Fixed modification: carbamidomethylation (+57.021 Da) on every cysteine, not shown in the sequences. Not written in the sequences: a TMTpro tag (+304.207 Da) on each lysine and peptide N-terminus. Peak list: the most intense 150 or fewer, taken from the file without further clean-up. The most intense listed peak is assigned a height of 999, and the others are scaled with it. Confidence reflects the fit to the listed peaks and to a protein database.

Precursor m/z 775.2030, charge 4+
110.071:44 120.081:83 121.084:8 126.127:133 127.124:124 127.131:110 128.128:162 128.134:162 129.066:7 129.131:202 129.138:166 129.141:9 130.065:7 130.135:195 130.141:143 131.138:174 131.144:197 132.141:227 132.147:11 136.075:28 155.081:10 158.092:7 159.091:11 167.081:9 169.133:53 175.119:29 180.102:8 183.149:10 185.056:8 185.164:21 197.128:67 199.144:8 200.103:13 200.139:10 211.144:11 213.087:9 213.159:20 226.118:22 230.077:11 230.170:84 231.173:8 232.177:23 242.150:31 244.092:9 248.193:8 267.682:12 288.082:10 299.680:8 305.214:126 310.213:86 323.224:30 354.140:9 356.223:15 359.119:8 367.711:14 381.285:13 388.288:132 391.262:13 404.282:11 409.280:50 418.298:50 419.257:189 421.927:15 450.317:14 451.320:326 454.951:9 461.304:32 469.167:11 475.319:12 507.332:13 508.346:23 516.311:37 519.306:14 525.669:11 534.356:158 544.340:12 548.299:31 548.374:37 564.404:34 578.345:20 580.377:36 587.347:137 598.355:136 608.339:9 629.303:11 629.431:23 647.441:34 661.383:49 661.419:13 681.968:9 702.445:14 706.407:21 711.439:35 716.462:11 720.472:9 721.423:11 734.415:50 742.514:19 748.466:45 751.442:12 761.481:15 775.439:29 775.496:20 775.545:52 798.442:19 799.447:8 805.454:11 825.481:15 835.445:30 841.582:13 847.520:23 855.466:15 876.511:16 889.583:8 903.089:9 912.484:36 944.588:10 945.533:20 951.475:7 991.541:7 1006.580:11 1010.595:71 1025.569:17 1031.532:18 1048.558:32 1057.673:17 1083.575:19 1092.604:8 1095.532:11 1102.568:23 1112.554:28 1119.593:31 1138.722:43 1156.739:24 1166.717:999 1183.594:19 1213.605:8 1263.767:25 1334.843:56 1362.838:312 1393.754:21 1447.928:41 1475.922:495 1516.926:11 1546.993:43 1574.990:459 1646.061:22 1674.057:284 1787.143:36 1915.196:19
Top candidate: NPAFKPVLVVIQAGDDNLM(ox)K
Estimated confidence: 99%
PTMs: oxidation on M19; Chemical formula: C122[13C]21H236N28[15N]6O38S; Backbone bonds with an ion: 17 of 19; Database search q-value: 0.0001; Protein's organism: Mus musculus
Identified fragments:
* 120.081 = Imm-F
* 121.084 = Imm-F 13C
* 126.127 = reporter
* 127.124 = reporter
* 127.131 = reporter
* 128.128 = reporter
* 128.134 = reporter
* 129.066 = int AG
* 129.131 = reporter
* 129.138 = reporter
* 129.141 = reporter
* 130.135 = reporter
* 130.141 = reporter
* 131.138 = reporter
* 131.144 = reporter
* 132.141 = reporter
* 132.147 = reporter
* 169.133 = int PV-CO
* 185.164 = int VL-CO
* 197.128 = int PV
* 199.144 = int VV
* 200.103 = int QA
* 213.159 = int VL
* 230.077 = int DN
* 242.150 = int IQ
* 244.092 = int AGD
* 267.682 = y(2)-CH4SO++
* 288.082 = int GDD
* 299.680 = y(2)++
* 305.214 = intact tag
* 310.213 = int PVL
* 356.223 = y(3)++
* 359.119 = int AGDD
* 391.262 = a(1)+
* 409.280 = int PVLV
* 419.257 = b(1)+
* 451.320 = y(1)+
* 508.346 = int PVLVV
* 516.311 = b(2)+
* 534.356 = y(2)-CH4SO+
* 580.377 = int FK
* 587.347 = b(3)+
* 598.355 = y(2)+
* 629.431 = int KPV
* 647.441 = y(3)-CH4SO+
* 711.439 = y(3)+
* 734.415 = b(4)+
* 742.514 = int KPVL
* 748.466 = int PAFK
* 761.481 = y(4)-CH4SO+
* 825.481 = y(4)+
* 876.511 = y(5)-CH4SO+
* 944.588 = int PAFKPV
* 991.541 = y(6)-CH4SO+
* 1048.558 = y(7)-CH4SO+
* 1095.532 = y(7)-NH3+
* 1112.554 = y(7)+
* 1119.593 = y(8)-CH4SO+
* 1138.722 = a(5)+
* 1166.717 = b(5)+
* 1183.594 = y(8)+
* 1263.767 = b(6)+
* 1334.843 = a(7)+
* 1362.838 = b(7)+
* 1447.928 = a(8)+
* 1475.922 = b(8)+
* 1546.993 = a(9)+
* 1574.990 = b(9)+
* 1646.061 = a(10)+
* 1674.057 = b(10)+
* 1787.143 = b(11)+
* 1915.196 = b(12)+

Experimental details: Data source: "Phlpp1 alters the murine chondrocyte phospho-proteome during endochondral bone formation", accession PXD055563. The sample under study is from Mus musculus. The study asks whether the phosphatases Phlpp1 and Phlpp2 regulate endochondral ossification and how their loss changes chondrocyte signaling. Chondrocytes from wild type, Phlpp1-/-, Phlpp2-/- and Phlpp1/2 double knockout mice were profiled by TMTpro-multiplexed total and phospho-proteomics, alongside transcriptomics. For digestion, trypsin was used. Analysis was carried out on Orbitrap Fusion Lumos.